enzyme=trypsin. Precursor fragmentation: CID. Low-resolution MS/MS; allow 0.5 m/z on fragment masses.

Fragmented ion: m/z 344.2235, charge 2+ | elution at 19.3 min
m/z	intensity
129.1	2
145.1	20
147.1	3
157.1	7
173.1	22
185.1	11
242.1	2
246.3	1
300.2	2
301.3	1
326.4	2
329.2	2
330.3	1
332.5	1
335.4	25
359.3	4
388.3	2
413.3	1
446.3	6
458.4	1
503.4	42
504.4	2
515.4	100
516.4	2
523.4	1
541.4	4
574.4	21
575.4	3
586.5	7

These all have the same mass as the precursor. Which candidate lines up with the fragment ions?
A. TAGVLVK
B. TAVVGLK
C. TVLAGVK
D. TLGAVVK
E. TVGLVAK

The answer is A. b and y ions matched in the spectrum: 9 for A, 5 for B, 4 for C, 4 for D and 3 for E.

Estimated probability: 99%
Peak annotations: 147.1 -> y1 | 246.3 -> y2 | 359.3 -> y3 | 515.4 -> y5 | 586.5 -> y6 | 173.1 -> b2 | 329.2 -> b4 | 541.4 -> b6 | 523.4 -> b6-18 | 145.1 -> a2 | 335.4 -> prec-18^2+ | 516.4 -> y5 isotope